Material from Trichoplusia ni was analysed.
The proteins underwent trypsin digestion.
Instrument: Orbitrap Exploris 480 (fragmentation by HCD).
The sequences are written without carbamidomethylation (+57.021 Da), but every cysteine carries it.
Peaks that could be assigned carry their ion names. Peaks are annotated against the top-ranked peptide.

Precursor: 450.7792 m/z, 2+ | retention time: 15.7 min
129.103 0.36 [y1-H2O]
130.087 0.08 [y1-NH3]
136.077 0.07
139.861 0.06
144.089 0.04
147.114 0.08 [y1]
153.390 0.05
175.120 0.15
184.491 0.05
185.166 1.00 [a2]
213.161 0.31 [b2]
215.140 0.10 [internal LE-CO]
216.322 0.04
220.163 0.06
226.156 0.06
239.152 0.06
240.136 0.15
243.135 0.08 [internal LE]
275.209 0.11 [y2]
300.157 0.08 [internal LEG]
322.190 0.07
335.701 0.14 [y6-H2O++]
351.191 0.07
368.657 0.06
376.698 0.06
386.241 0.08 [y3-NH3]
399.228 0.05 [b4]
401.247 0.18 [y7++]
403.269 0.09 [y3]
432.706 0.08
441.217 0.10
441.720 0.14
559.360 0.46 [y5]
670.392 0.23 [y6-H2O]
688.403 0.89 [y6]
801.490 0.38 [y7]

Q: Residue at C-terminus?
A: Residue: lysine (K).

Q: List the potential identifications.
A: VLEGVQKK
Posterior probability: 99%

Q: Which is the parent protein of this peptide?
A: Paired amphipathic helix protein Sin3b (LOC113504319, A0A7E5WQC9), residues 759 to 766 (not unique: other genes encoding it, 1).